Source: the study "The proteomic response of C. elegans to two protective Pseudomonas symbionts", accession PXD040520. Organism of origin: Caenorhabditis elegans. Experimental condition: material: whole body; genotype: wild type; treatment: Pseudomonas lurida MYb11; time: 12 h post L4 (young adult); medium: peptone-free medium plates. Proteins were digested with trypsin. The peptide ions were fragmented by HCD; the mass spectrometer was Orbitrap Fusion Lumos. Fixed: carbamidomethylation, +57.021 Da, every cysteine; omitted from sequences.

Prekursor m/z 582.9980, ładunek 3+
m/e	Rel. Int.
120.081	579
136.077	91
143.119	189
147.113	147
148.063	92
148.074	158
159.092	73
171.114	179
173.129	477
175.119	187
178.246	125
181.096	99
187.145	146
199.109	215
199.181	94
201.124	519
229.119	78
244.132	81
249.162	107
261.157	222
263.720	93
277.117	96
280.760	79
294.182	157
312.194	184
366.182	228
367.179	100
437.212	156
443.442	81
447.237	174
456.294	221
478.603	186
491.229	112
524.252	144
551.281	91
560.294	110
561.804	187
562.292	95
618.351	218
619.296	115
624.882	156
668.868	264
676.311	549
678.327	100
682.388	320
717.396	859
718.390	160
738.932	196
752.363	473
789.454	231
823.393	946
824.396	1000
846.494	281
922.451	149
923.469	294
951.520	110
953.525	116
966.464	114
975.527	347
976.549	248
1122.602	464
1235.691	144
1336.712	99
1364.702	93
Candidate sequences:
- SLIPTIFEFDKPIAR (prob. 0.99)
Molecular formula: C83H131N19O22
Backbone bonds with an ion: 9 of 14
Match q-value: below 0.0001
Protein match: Uncharacterized protein EEED8.3 (EEED8.3, Q09294)
Protein positions: 122-136
Measured neutral mass: 1745.972 Da
Order not fixed by the main ion series: S1-L2, F9-K11, P12-A14
Peak annotations: 717.40 [y12^2], 120.08 [imm(F)], 201.12 [b2], 173.13 [a2], 1122.60 [y9], 975.53 [y8], 682.39 [y6-NH3], 846.49 [y7], 668.87 [y11^2], 456.29 [y4], 618.35 [y10^2], 175.12 [y1], 561.80 [y9^2], 478.60 [y12^3], 312.19 [internal IPT], 294.18 [internal IPT-H2O], 1235.69 [y10], 1336.71 [y11]